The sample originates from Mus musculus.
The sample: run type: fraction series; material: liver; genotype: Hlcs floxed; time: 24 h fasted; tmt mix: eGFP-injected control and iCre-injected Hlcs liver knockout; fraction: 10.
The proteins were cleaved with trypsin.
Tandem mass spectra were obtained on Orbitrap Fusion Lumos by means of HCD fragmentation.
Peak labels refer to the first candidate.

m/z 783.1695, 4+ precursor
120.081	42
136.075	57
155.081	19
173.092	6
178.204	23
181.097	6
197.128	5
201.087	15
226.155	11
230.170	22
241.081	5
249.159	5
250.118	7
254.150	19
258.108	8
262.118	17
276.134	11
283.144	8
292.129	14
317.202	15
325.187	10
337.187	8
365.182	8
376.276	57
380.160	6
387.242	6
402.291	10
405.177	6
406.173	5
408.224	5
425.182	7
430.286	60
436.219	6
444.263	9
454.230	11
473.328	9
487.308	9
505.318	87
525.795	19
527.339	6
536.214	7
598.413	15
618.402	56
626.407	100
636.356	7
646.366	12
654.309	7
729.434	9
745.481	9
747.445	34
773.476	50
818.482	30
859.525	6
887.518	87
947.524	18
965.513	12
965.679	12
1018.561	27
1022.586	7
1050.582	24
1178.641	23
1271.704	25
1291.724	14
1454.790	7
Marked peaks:
376.28,y1 +K[+229.1629]
505.32,y2 +E
618.40,y3 +L
747.45,y4 +E
818.48,y5 +A
947.52,y6 +E
1018.56,y7 +A
1271.70,y10 +PGV
636.36,y10++
317.20,b1 +[+229.1629]-S
430.29,b2 +I
527.34,b3 +P
626.41,b4 +V
773.48,b5 +F
887.52,b6 +N
1050.58,b7 +Y
1178.64,b8 +Q
1291.72,b9 +L
1454.79,b10 +Y
487.31,y2-H2O
729.43,y4-H2O
402.29,a2
598.41,a4
745.48,a5
859.53,a6
1022.59,a7
155.08,int. PG
173.09,int. AE-CO
197.13,int. PV
201.09,int. AE
254.15,int. PGV
258.11,int. QE
262.12,int. FN
276.13,int. FQ
292.13,int. YQ
325.19,int. PGVA
405.18,int. FQE
406.17,int. NYQ
425.18,int. FNY
454.23,int. PGVAE
120.08,Imm-F
136.08,Imm-Y
230.17,tag ion
Putative IDs:
* [+229.1629]-SIPVFNYQLYFQEPGVAEAELEK[+229.1629] - 99%
Modified residues: a TMT 6/10/11-plex tag on the N-terminus and a TMT 6/10/11-plex tag on K23
Calculated mass: 3128.6476 Da
Error: +0.4 ppm
Cleavages seen: 18 of 22
Source protein: Bifunctional epoxide hydrolase 2 (Ephx2, P34914)
Protein positions: 375-397